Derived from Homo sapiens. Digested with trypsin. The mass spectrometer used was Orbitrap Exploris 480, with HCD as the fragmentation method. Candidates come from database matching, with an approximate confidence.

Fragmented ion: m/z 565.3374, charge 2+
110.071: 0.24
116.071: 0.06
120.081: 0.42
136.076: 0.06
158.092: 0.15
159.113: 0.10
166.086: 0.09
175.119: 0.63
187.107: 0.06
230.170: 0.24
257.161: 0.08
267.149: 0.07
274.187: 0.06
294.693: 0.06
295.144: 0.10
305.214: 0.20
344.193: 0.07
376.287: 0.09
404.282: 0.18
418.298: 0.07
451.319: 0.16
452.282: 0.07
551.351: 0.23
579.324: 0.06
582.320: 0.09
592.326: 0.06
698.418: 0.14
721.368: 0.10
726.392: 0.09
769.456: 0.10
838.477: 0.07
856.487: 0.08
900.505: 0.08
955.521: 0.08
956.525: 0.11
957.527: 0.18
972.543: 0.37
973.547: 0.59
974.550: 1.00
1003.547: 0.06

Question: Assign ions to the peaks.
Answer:
  120.081 immonium F
  158.092 y1-17
  175.119 y1
  257.161 y2-17
  274.187 y2
  305.214 intact tag
  344.193 y3-17
  376.287 a1
  404.282 b1
  551.351 b2
  579.324 y5
  698.418 b3
  726.392 y6
  769.456 b4
  838.477 b5-18
  856.487 b5

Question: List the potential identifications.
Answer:
#1 [+304.2071]-VFFASVR, 99%

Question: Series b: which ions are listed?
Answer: b1, b2, b3, b4 and b5.

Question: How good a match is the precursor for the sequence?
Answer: Using the theoretical m/z of 565.3381, one obtains an error of -1.2 ppm.

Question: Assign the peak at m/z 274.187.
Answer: The identity of the m/z 274.187 peak is y2: the last 2 residues (VR), charge 1+.

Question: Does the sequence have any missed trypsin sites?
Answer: None.